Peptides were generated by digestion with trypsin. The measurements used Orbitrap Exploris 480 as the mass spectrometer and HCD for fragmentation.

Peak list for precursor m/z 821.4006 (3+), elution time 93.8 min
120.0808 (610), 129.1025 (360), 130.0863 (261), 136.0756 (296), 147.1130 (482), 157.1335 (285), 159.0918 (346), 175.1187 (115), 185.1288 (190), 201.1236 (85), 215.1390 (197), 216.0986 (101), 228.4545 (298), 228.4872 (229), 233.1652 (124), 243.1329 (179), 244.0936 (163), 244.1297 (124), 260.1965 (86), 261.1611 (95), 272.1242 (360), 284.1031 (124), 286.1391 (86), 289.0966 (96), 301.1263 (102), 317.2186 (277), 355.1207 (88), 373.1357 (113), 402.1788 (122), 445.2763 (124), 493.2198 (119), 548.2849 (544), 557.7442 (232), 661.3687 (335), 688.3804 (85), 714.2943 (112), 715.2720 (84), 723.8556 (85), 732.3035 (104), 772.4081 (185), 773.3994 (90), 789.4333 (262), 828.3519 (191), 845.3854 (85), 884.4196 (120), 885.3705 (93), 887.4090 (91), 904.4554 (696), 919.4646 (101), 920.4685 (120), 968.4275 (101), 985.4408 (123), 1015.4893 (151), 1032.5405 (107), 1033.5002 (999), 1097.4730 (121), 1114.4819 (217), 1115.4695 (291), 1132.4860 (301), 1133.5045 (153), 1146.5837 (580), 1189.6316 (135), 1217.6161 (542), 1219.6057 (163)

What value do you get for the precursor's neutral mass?
It comes to 2461.180 Da, via (m/z − 1.00728) × 3.

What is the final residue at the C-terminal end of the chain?
K, that is, lysine.

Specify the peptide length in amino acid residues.
It contains 22 residues.

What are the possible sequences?
WNTDNTLGTEIAIEDQICQGLK [0.99]

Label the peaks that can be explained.
ion	m/z
y1-18	129.10
y1-17	130.09
y1	147.11
internal-IA-28	157.13
imm. W	159.09
internal-IA	185.13
internal-TL	215.14
internal-NT	216.10
internal-EI	243.13
internal-DQ	244.09
y2	260.20
b2-17	284.10
internal-CQG	289.10
b2	301.13
y3	317.22
internal-EDQ	373.14
b3	402.18
y4	445.28
y5	548.28
y6	661.37
b6-18	714.29
b6-17	715.27
b6	732.30
y7-17	772.41
y7	789.43
b7-17	828.35
b7	845.39
b8-17	885.37
y8	904.46
b9-18	985.44
y9-18	1015.49
y9	1033.50
b10-18	1114.48
b10-17	1115.47
b10	1132.49
y10	1146.58
y11	1217.62

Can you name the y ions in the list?
y1, y2, y3, y4, y5, y6, y7, y8, y9, y10 and y11.

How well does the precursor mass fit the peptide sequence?
Expected m/z 821.4004; deviation +0.2 ppm.